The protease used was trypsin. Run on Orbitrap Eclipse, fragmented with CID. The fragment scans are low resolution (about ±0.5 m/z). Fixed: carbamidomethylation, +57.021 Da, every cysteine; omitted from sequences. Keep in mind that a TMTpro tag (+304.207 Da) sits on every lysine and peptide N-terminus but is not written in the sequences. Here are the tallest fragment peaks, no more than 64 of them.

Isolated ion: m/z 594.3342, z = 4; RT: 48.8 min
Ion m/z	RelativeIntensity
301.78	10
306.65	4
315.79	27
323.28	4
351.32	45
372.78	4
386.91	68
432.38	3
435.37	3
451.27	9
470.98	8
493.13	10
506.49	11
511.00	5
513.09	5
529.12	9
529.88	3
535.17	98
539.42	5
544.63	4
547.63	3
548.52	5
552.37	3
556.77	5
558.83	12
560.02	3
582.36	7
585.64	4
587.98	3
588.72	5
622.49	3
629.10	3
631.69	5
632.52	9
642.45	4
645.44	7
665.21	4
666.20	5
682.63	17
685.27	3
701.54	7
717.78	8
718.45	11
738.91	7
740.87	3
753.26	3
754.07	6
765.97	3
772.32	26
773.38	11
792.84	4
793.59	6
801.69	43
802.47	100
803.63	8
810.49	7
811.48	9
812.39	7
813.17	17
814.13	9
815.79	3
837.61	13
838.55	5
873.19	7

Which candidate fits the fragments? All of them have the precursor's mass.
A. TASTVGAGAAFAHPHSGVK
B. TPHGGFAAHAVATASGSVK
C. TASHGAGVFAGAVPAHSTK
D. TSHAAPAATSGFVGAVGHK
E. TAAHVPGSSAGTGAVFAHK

Option D. b and y ion matches: 4 for A, 8 for B, 12 for C, 30 for D and 9 for E.

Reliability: high
Peaks accounted for: 535.17 is y_14^3, 386.91 is b_5^2, 351.32 is b_4^2, 801.69 is y_14^2, 315.79 is b_3^2, 772.32 is b_5, 682.63 is y_11^2, 837.61 is y_15^2, 558.83 is y_15^3, 773.38 is b_5 13C, 506.49 is b_8^2, 493.13 is b_2, 451.27 is y_1, 470.98 is b_7^2, 645.44 is y_3